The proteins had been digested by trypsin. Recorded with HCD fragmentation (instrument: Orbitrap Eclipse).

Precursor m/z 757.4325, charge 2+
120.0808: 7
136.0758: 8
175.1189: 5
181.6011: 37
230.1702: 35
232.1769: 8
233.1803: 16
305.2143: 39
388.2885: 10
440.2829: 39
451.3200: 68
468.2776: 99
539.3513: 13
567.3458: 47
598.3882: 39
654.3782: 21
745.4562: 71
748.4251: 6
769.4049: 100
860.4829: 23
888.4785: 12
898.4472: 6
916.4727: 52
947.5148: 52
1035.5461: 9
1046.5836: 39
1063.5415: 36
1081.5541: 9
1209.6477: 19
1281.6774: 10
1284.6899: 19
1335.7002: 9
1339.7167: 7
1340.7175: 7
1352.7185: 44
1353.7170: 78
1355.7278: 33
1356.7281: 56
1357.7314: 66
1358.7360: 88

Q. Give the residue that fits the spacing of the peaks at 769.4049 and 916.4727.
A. A residue mass of 147.0684, that of phenylalanine (F), matches the observed gap of 147.0678.

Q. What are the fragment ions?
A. 120.08 = immonium F | 136.08 = immonium Y | 305.21 = tag ion | 440.28 = a1 | 451.32 = y1 | 468.28 = b1 | 539.35 = a2 | 567.35 = b2 | 598.39 = y2 | 654.38 = b3 | 745.46 = y3 | 748.43 = precursor-H2O(2+) | 769.40 = b4 | 860.48 = y4 | 888.48 = a5 | 916.47 = b5 | 947.51 = y5 | 1035.55 = a6 | 1046.58 = y6 | 1063.54 = b6

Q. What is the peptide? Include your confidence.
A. (tmtpro)-YVSDFFK(tmtpro)
Reliability: near certain
Runners-up: none